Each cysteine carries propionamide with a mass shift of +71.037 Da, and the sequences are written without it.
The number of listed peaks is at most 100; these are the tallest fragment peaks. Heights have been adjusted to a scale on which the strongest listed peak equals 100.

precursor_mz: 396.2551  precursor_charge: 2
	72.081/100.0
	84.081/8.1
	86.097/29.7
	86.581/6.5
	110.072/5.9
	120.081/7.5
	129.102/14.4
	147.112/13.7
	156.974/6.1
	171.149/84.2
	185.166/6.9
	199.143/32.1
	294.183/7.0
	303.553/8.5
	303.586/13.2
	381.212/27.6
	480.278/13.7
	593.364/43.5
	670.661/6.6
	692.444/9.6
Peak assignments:
m/z 147.112: y(1) +K
m/z 294.183: y(2) +F
m/z 381.212: y(3) +S
m/z 480.278: y(4) +V
m/z 593.364: y(5) +L
m/z 199.143: b(2) +VV
m/z 129.102: y(1)-H2O
m/z 171.149: a(2)
m/z 72.081: immonium V
m/z 84.081: immonium K-NH3
m/z 86.097: immonium L/I
m/z 120.081: immonium F
Best hit: VVLVSFK - secure, 99%
PTMs: none
Molecular formula: C39H66N8O9
Calculated mass: 790.4953 Da
Intensity explained: 86%
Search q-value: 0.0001
From protein: Ceramide-1-phosphate transfer protein (CPTP, Q0VCQ0)
Residues: 12-18
Taxon: Bos taurus
Neutral mass: 790.496 Da
Residues whose order the peaks leave open: none

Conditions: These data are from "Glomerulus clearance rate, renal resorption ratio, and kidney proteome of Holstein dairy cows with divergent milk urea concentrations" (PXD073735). Taxonomy: Bos taurus. Conditions of this sample: strain: German Holstein; material: kidney cortex and medulla; medium: total mixed ration, 15% crude protein. Digest: trypsin. The spectra were recorded on Q Exactive HF.